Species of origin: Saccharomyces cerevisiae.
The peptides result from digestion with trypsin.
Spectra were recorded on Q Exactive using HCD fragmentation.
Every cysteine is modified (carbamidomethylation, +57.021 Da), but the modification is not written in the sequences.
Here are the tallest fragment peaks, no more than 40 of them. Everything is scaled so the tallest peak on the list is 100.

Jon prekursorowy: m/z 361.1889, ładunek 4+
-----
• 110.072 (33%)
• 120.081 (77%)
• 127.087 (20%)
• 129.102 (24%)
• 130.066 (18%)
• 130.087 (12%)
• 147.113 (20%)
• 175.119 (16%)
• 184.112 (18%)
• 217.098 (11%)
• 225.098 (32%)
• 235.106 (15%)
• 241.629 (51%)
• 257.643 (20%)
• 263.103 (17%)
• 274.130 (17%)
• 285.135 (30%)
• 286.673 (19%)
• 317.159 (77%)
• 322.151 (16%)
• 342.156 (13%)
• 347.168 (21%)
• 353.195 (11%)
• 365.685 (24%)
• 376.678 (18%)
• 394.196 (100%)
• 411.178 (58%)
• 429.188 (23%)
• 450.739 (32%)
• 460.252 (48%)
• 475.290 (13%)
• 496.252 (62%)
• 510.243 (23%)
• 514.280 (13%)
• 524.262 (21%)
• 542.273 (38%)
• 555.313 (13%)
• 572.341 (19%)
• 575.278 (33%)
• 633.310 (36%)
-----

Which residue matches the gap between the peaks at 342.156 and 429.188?
A residue mass of 87.032, that of serine (S), matches the observed gap of 87.032.

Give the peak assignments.
y1 +R 175.119; y4 +GTY 496.252; y5 +H 633.310; y5++ 317.159; y6++ +P 365.685; y7++ +G 394.196; y8++ +I 450.739; b2 +FH 285.135; b3 +G 342.156; b4 +S 429.188; b5 +L 542.273; b4-H2O 411.178; b5-H2O 524.262; a5 514.280; immonium H 110.072; immonium F 120.081

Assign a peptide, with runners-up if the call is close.
FHGSLIGPHGTYR - very high, 99%

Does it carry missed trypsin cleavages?
It has none.

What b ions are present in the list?
b2, b3, b4 and b5.

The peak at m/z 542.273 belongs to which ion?
Identity of m/z 542.273: b5 - the first 5 residues (FHGSL), charge 1+.